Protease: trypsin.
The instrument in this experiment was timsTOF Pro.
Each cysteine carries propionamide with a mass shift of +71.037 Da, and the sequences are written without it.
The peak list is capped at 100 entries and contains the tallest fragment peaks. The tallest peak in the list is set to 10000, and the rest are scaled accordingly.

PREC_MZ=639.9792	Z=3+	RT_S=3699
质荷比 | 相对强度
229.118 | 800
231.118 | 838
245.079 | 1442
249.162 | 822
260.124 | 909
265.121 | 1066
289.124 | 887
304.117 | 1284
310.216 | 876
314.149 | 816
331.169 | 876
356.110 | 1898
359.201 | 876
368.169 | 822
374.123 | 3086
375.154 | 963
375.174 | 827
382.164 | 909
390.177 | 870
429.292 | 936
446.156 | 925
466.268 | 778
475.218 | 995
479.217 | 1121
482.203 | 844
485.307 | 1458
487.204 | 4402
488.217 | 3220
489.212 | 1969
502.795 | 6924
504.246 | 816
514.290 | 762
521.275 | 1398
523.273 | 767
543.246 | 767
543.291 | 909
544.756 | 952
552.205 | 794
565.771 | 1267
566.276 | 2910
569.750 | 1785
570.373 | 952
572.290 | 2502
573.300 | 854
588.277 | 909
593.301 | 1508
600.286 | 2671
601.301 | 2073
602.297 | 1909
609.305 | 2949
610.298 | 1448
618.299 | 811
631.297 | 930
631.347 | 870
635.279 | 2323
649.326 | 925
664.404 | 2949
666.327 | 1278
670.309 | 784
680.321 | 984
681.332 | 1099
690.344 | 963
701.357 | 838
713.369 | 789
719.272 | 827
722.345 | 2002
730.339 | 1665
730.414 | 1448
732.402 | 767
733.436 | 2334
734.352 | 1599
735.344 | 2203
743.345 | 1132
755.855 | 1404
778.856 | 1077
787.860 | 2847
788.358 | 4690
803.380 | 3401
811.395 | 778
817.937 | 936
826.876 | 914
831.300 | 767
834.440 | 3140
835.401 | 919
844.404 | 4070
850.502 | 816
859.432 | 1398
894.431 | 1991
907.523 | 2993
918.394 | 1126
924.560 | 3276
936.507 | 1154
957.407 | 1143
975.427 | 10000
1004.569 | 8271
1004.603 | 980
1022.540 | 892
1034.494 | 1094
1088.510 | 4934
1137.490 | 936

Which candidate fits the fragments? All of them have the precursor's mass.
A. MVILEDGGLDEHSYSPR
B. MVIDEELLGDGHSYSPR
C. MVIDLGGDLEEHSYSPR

Answer: B (MVIDEELLGDGHSYSPR). Matched b and y ions by option: 6 for A, 14 for B and 6 for C.

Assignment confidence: secure, 99%
Ions assigned: b(2) = 231.118, y(3) = 359.201, y(9)-18^2 = 479.217, int. IDEE = 487.204, y(9)^2 = 488.217, y(10)^2 = 544.756, b(5) = 588.277, y(11)^2 = 601.301, y(5) = 609.305, y(13)^2 = 730.339, y(14)-18^2 = 778.856, y(14)^2 = 787.860, y(14)^2 isotope = 788.358, y(7) = 803.380, y(15)-18^2 = 835.401, y(15)^2 = 844.404, y(8) = 918.394, y(9)-18 = 957.407, y(9) = 975.427, y(10) = 1088.510